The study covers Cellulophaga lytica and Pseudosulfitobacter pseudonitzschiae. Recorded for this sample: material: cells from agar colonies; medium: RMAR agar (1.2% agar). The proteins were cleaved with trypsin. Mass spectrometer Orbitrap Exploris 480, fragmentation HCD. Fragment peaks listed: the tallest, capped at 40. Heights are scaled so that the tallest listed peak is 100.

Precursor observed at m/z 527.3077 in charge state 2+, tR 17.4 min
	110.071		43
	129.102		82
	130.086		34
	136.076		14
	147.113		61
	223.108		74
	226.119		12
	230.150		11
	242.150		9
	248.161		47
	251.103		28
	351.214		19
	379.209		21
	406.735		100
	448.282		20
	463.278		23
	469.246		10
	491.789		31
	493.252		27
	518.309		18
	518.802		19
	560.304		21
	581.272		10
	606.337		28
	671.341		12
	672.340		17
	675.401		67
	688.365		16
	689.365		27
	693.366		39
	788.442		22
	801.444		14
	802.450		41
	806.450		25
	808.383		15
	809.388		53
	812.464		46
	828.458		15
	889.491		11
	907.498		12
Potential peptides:
- AGLHNISLTK (very strong, 99%)
PTMs: none; Theoretical neutral mass: 1052.5978 Da; Mass error: +2.8 ppm; Explained intensity: 65%; Cleavages seen: 9 of 9; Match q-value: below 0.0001; Protein match: Probable malate:quinone oxidoreductase (mqo, F0RFI2); Residues: 347-356; Organism: Cellulophaga lytica
Peaks accounted for:
m/z 406.735: y7^2
m/z 129.102: y1-H2O
m/z 675.401: y6
m/z 147.113: y1
m/z 248.161: y2
m/z 812.464: y7
m/z 110.071: Imm-H
m/z 693.366: b7
m/z 130.086: y1-NH3
m/z 491.789: y9^2
m/z 606.337: b6
m/z 493.252: b5
m/z 806.450: b8
m/z 463.278: y8^2
m/z 788.442: b8-H2O
m/z 379.209: b4
m/z 448.282: y4
m/z 351.214: a4
m/z 907.498: b9
m/z 230.150: y2-H2O
m/z 889.491: b9-H2O
m/z 242.150: b3